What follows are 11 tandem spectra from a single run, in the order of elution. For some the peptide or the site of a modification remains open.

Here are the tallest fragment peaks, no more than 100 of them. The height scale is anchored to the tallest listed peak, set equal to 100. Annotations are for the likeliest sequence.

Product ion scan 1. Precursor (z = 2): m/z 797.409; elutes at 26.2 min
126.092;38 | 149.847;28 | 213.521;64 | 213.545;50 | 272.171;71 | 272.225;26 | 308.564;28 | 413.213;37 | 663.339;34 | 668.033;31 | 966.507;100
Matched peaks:
y2 +PR: 272.171
y8: 966.507
b3 +NQK[+42.0106]: 413.213
K(ac)-NH3 immonium: 126.092
Top candidate: NQK[+42.0106]SQPQNQNIPR
Confidence: 0.80
Runners-up: [+42.0106]-NQKSQPQNQNIPR, 0.10
Same sequence; the site is what is uncertain.

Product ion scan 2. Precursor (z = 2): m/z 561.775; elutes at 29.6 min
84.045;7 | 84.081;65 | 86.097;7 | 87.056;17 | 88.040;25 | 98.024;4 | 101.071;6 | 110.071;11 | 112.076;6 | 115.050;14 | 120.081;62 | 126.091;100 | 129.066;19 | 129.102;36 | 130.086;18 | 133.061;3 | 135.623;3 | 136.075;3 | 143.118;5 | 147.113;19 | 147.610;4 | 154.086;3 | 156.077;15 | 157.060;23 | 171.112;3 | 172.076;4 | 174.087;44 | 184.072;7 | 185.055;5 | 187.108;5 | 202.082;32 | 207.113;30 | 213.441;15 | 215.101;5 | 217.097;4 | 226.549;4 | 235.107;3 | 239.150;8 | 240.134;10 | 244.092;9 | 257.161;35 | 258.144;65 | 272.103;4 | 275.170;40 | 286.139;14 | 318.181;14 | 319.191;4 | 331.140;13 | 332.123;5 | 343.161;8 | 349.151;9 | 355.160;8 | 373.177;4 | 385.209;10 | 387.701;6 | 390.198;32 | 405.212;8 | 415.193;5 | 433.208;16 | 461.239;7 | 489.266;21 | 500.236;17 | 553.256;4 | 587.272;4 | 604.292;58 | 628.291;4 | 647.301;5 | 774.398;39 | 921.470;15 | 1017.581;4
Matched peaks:
y1 +K: 147.113
y2 +Q: 275.170
y3 +D: 390.198
y4 +V: 489.266
y5 +D: 604.292
y6 +K[+42.0106]: 774.398
y6++: 387.701
y7 +F: 921.470
y7++: 461.239
b2 +NS: 202.082
b3 +F: 349.151
y1-H2O: 129.102
y1-NH3: 130.086
y2-H2O: 257.161
y2-NH3: 258.144
y5-NH3: 587.272
b2-H2O: 184.072
b2-NH3: 185.055
b3-H2O: 331.140
b3-NH3: 332.123
a1: 87.056
a2: 174.087
precursor-NH3++: 553.256
internal-DV-CO: 187.108
internal-SF-CO: 207.113
internal-DV: 215.101
internal-SF-H2O: 217.097
internal-SF: 235.107
internal-DQ: 244.092
internal-K[+42.0106]D: 286.139
internal-FK[+42.0106]: 318.181
internal-VDQ: 343.161
internal-K[+42.0106]DV: 385.209
internal-SFK[+42.0106]: 405.212
internal-FK[+42.0106]D: 433.208
internal-K[+42.0106]DVD: 500.236
Q-NH3 immonium: 84.045
K-NH3 immonium: 84.081
D immonium: 88.040
Q immonium: 101.071
F immonium: 120.081
K(ac)-NH3 immonium: 126.091
K(ac) immonium: 143.118
Top candidate: NSFK[+42.0106]DVDQK
Confidence: 0.99
Runners-up: none in contention
Intensity explained: 83%

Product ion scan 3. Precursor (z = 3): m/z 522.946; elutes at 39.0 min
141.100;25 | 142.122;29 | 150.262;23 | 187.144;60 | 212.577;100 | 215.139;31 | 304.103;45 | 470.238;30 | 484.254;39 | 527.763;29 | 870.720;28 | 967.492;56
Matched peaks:
y4: 470.238
y8: 967.492
y8++: 484.254
y9++ +S: 527.763
b2 +IT: 215.139
a2: 187.144
Top candidate: ITIGQSPTEK[+42.0106]GHTR
Confidence: 0.90
Runners-up: none in contention
Intensity explained: 49%
From protein: C-1-tetrahydrofolate synthase, cytoplasmic (Mthfd1, Q922D8)
Taxon: Mus musculus

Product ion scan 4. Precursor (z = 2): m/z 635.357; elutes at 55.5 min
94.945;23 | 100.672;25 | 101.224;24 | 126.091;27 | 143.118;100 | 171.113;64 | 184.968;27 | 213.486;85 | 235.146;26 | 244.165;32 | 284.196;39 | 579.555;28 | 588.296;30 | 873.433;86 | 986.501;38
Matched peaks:
y2 +PK: 244.165
y5 +DQT: 588.296
y7 +DK[+42.0106]: 873.433
y8 +I: 986.501
b2 +AV: 171.113
b3 +L: 284.196
a2: 143.118
K(ac)-NH3 immonium: 126.091
Top candidate: AVLIDK[+42.0106]DQTPK
Confidence: 0.99
Runners-up: none in contention
Intensity explained: 64%
From protein: 3-hydroxyisobutyryl-CoA hydrolase, mitochondrial (Hibch, Q8QZS1)
Taxon: Mus musculus

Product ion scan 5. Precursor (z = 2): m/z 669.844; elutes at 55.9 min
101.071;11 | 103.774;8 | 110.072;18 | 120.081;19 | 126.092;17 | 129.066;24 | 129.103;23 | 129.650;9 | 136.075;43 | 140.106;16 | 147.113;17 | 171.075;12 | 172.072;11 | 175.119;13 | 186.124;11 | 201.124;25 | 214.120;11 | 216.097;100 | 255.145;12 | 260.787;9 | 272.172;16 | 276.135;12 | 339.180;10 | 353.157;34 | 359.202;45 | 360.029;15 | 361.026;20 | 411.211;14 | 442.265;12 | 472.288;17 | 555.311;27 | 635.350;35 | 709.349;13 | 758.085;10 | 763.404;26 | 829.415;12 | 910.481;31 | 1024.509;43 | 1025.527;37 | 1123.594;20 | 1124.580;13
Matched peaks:
y1 +R: 175.119
y2 +P: 272.172
y3 +S: 359.202
y4 +I: 472.288
y5 +Y: 635.350
y6 +Q: 763.404
y7 +F: 910.481
y8 +N: 1024.509
y9 +V: 1123.594
b2 +TN: 216.097
y2-NH3: 255.145
internal-NV-CO: 186.124
internal-IS: 201.124
internal-NV: 214.120
internal-FQ: 276.135
Q immonium: 101.071
F immonium: 120.081
Y immonium: 136.075
Top candidate: TNVNFQYISPR
Confidence: 0.99
Runners-up: none in contention
Intensity explained: 56%
From protein: Glycerol-3-phosphate acyltransferase 3 (Gpat3, Q8C0N2)
Taxon: Mus musculus

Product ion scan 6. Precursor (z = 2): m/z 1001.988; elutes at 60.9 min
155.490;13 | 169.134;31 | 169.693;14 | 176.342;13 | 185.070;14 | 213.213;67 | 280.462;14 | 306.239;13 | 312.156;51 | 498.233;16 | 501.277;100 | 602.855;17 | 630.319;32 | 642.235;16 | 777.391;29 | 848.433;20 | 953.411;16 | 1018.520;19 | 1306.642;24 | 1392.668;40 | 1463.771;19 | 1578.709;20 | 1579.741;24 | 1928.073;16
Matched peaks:
y5: 501.277
y6 +E: 630.319
y7 +F: 777.391
y8 +A: 848.433
y9 +K[+42.0106]: 1018.520
y13: 1392.668
y15 +DA: 1578.709
internal-PVD: 312.156
Top candidate: VEPVDASGTEK[+42.0106]AFEPATGR
Confidence: 0.90
Runners-up: none in contention
Intensity explained: 49%
From protein: 4-trimethylaminobutyraldehyde dehydrogenase (Aldh9a1, Q9JLJ2)
Taxon: Mus musculus

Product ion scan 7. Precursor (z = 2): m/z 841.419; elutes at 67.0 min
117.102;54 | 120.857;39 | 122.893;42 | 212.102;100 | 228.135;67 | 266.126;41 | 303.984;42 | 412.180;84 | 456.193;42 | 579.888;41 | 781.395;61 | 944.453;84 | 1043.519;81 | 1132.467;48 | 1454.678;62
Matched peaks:
y6: 781.395
y7 +Y: 944.453
y8 +V: 1043.519
y12: 1454.678
b2 +VQ: 228.135
internal-PNEA: 412.180
Top candidate: VQPNEAVYTK[+42.0106]MMTK
Confidence: 0.85
Runners-up: none in contention
Intensity explained: 49%
From protein: Glucose-6-phosphate 1-dehydrogenase X (G6pdx, Q00612)
Taxon: Mus musculus

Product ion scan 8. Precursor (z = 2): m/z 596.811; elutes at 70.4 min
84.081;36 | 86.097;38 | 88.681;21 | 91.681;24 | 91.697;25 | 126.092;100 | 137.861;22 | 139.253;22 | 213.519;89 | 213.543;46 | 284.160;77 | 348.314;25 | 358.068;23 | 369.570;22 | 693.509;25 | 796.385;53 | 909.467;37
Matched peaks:
y7: 796.385
y8 +I: 909.467
b2 +[+42.0106]-AK[+42.0106]: 284.160
L/I immonium: 86.097
K(ac)-NH3 immonium: 126.092
Top candidate: [+42.0106]-AK[+42.0106]IAQGAMYR
Confidence: 0.60
Runners-up: none in contention

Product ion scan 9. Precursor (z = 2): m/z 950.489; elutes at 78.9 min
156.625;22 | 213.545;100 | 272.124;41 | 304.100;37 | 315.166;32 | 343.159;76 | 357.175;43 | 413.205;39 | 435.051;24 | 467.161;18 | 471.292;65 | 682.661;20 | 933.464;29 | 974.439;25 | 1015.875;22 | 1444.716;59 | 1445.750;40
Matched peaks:
y4: 471.292
y8: 933.464
y13: 1444.716
b3 +VGD: 272.124
b4 +A: 343.159
a4: 315.166
internal-GDAI: 357.175
internal-PSVE: 413.205
Top candidate: VGDAIPSVEVFEGEPGK[+42.0106]K
Confidence: 0.60
Runners-up: VGDAIPSVEVFEGEPGKK[+42.0106], 0.30
Same sequence; the site is what is uncertain.
From protein: Peroxiredoxin-5, mitochondrial (Prdx5, P99029)
Taxon: Mus musculus

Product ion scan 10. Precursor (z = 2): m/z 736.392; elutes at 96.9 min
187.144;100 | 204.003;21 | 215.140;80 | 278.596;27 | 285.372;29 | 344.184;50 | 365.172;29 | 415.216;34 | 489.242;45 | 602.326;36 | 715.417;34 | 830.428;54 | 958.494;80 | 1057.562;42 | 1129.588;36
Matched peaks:
y4: 489.242
y5 +L: 602.326
y6 +L: 715.417
y7 +D: 830.428
y8 +Q: 958.494
y9 +V: 1057.562
b2 +TL: 215.140
b3 +E: 344.184
b4 +A: 415.216
a2: 187.144
Top candidate: TLEAVQDLLEQGR
Confidence: 0.99
Runners-up: none in contention
Intensity explained: 80%
From protein: Fatty acid synthase (Fasn, P19096)
Taxon: Mus musculus

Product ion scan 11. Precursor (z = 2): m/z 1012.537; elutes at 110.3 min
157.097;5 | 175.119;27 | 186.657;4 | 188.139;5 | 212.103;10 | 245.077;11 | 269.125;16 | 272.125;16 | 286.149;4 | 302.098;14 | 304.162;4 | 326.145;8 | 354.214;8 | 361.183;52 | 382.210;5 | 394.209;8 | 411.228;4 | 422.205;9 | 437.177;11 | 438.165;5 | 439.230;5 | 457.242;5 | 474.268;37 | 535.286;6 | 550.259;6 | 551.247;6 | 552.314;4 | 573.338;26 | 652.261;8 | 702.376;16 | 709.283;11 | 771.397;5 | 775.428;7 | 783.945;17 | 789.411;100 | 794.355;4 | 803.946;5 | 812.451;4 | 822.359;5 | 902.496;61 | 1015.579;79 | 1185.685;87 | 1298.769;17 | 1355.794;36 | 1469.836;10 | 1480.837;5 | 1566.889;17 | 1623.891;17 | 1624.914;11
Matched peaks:
y1 +R: 175.119
y2 +E: 304.162
y3 +G: 361.183
y4 +I: 474.268
y5 +V: 573.338
y6 +E: 702.376
y7 +S: 789.411
y8 +I: 902.496
y9 +L: 1015.579
y10 +K[+42.0106]: 1185.685
y11 +L: 1298.769
y12 +G: 1355.794
y13 +N: 1469.836
y14 +P: 1566.889
y14++: 783.945
y15++ +G: 812.451
b2 +GV: 157.097
b3 +D: 272.125
y2-H2O: 286.149
y4-NH3: 457.242
y7-H2O: 771.397
y14-NH3++: 775.428
y15-NH3++: 803.946
b7-NH3: 652.261
b8-NH3: 709.283
b9-NH3: 822.359
internal-PN: 212.103
internal-DE: 245.077
internal-GPN: 269.125
internal-DEG: 302.098
internal-GPNG: 326.145
internal-PNGL: 382.210
internal-PNGLK[+42.0106]: 552.314
Top candidate: GVDEGPNGLK[+42.0106]LISEVIGER
Confidence: 0.99
Runners-up: none in contention
Intensity explained: 86%
From protein: Glycerol-3-phosphate dehydrogenase [NAD(+)], cytoplasmic (Gpd1, P13707)
Taxon: Mus musculus

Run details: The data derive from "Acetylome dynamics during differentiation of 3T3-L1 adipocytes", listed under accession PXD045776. Material from Mus musculus was analysed. The study follows how protein lysine acetylation changes during differentiation of mouse 3T3-L1 preadipocytes into mature adipocytes. Cells were sampled at the start of differentiation (day 0), an intermediate stage (day 5) and a terminal stage (day 10) in triplicate, and acetylated peptides were enriched and quantified label-free. The sample: strain: 3T3-L1; material: differentiating adipocyte cells; extract: acetyl-lysine peptide immunoaffinity enrichment. Proteins were digested with trypsin. The spectra were recorded on Q Exactive HF.